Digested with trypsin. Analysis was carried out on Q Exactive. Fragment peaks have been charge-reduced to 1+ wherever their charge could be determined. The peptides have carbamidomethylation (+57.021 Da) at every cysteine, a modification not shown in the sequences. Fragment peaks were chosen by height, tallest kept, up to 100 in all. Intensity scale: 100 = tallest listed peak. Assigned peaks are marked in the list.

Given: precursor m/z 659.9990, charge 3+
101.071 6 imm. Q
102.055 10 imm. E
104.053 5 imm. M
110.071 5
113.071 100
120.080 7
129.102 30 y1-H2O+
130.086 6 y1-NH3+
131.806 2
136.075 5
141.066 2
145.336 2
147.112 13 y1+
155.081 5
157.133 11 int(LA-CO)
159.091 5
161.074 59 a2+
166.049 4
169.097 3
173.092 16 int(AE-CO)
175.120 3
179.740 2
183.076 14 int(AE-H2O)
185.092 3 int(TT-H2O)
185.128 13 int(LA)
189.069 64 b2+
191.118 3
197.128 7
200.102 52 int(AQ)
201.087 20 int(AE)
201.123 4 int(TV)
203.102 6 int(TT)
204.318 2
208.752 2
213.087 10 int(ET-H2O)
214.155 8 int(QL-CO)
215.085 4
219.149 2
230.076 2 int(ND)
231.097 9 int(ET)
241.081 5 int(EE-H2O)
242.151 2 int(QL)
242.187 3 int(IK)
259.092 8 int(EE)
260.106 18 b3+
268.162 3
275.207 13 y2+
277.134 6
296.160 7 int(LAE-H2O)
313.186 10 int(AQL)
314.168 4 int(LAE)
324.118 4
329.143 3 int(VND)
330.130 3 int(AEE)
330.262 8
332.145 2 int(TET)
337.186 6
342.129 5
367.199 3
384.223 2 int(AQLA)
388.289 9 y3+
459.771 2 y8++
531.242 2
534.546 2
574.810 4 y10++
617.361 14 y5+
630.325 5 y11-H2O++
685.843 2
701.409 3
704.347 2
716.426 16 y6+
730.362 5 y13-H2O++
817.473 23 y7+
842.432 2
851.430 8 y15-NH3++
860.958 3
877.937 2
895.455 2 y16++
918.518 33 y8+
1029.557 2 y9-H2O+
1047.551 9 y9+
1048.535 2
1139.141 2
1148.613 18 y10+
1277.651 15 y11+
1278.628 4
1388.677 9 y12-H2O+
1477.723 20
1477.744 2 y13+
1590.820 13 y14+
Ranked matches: {"GMAQLAEETETTVNDIKK": "99%"}
Mods: none | Chemical formula: C82H140N22O32S | Monoisotopic mass: 1976.9725 Da | Intensity explained: 72% | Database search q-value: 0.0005 | Observed mass: 1976.975 Da | Order not shown by the fragments: G1-M2, A6-E7, N14-D15